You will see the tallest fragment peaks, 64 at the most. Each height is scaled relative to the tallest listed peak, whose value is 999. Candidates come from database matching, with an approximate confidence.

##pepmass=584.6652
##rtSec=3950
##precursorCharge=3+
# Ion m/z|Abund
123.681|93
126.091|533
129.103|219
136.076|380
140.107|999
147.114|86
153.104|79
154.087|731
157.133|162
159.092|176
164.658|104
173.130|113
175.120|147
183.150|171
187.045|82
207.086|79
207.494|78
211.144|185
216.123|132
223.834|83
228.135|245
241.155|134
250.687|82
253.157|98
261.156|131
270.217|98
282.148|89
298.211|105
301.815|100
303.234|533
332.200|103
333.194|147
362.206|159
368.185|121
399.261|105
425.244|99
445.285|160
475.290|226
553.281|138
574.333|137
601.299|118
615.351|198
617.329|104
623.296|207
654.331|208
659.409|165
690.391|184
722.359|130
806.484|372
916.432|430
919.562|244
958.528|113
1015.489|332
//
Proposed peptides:
1) LNITYPMLFK[Propionyl]LTNK (90%)
Theoretical neutral mass: 1750.9692 Da
Intensity explained: 26%
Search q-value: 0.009
Organism: Homo sapiens
Measured neutral mass: 1750.974 Da
Order taken from the database: L1-N2, I3-Y5, P6-M7
Fragment assignments:
129.103  y1-18
136.076  imm. Y
147.114  y1
228.135  b2
261.156  y2
362.206  y3
399.261  internal K[Propionyl]LT
425.244  b4-17
445.285  internal LFK[Propionyl]
475.290  y4
574.333  y9^2+
659.409  y5
806.484  y6
919.562  y7

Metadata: The sample comes from Homo sapiens. Recorded for this sample: strain: U2OS; material: cells (histone gel bands from total extract). Proteins were cut into peptides with trypsin. Acquired on Q Exactive HF with HCD.